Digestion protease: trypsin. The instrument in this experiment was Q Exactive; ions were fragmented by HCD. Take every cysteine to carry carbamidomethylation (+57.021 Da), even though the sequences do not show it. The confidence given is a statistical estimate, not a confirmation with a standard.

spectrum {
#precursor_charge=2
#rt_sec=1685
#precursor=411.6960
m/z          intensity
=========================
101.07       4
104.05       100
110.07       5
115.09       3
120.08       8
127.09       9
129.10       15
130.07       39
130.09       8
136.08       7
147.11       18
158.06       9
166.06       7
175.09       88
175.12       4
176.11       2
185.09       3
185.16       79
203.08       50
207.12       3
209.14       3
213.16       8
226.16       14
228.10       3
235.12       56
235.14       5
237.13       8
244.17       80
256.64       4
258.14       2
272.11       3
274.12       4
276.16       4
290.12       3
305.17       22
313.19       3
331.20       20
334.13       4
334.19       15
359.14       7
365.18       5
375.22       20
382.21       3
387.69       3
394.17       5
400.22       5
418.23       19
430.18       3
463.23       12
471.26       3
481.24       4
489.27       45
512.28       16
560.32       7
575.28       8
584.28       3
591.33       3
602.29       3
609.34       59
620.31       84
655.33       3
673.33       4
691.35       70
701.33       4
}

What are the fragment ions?
y1 147.11
y2 244.17
y3 331.20
y4 418.23
y5 489.27
y6 620.31
y7 691.35
b2 203.08
b3 334.13
y1-H2O 129.10
y1-NH3 130.09
y2-H2O 226.16
y3-H2O 313.19
y4-H2O 400.22
y5-H2O 471.26
y6-H2O 602.29
y7-H2O 673.33
a2 175.09
internal-SP 185.09
internal-AMA 274.12
internal-MAS 290.12
imm(M) 104.05

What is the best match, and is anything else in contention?
MAMASSPK
Confidence: 99%

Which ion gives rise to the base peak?
The peak at m/z 104.05 is the ion imm(M), which here means the immonium ion of methionine.

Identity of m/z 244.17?
The peak at m/z 244.17 is the ion y2, which here means the last 2 residues (PK), charge 1+.

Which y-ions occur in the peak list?
y1, y2, y3, y4, y5, y6 and y7.

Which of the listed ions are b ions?
b2 and b3.